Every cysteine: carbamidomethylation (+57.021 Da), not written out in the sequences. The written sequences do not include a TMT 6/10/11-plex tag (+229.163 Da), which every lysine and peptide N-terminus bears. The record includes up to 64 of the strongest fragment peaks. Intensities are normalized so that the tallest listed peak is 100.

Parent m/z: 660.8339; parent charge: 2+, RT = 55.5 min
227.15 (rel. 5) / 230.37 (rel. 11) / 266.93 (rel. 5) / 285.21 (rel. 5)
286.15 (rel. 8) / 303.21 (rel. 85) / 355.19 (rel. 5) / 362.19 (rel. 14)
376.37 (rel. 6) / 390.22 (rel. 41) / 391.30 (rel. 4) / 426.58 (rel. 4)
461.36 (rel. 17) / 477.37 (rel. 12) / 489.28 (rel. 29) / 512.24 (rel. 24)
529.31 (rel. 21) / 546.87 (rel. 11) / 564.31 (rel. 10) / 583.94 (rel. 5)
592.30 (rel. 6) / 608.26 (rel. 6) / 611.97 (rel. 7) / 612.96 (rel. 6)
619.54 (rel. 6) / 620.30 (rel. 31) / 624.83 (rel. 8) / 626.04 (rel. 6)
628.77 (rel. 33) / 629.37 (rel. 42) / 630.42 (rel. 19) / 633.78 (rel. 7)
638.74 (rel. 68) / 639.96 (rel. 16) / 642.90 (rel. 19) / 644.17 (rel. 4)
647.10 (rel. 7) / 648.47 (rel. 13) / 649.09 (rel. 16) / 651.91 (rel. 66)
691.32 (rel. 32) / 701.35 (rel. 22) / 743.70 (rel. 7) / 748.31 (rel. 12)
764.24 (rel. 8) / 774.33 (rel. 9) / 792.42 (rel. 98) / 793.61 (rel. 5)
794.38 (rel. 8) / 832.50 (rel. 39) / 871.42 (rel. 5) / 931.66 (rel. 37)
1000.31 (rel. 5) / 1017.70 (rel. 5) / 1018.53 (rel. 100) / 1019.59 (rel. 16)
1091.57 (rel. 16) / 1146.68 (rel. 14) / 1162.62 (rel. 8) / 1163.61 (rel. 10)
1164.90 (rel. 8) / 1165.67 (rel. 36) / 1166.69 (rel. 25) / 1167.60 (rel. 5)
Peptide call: CVMATPEQR, 0.99
Mods: only the fixed ones; Elemental formula: C51[13C]4H94N15[15N]O17S2; Explained intensity: 59%; Bond coverage: 7 of 8; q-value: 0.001; Precursor neutral mass: 1319.653 Da; Specificity: one end was not made by the enzyme
Ion assignments:
mz,ion
303.21,y2+ +QR
529.31,y4+ +PE
701.35,y6+ +AT
832.50,y7+ +M
931.66,y8+ +V
390.22,b1+ +C
489.28,b2+ +V
620.30,b3+ +M
691.32,b4+ +A
792.42,b5+ +T
1018.53,b7+ +PE
1146.68,b8+ +Q
285.21,y2-H2O+
286.15,y2-NH3+
512.24,y4-NH3+
774.33,b5-H2O+
871.42,b6-H2O+
362.19,a1+
461.36,a2+
592.30,a3+
651.91,parent-H2O++
391.30,b1+ iso1
793.61,b5+ iso1
1019.59,b7+ iso1

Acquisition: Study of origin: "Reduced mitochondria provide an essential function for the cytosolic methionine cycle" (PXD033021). Origin (species): Paratrimastix pyriformis. Sample details: material: cells; tmt channels: differential centrifugation subcellular fractions (LOPIT). Peptides were generated by digestion with trypsin. Instrument and fragmentation method: Orbitrap Fusion, CID. Fragment m/z values are accurate only to about 0.5.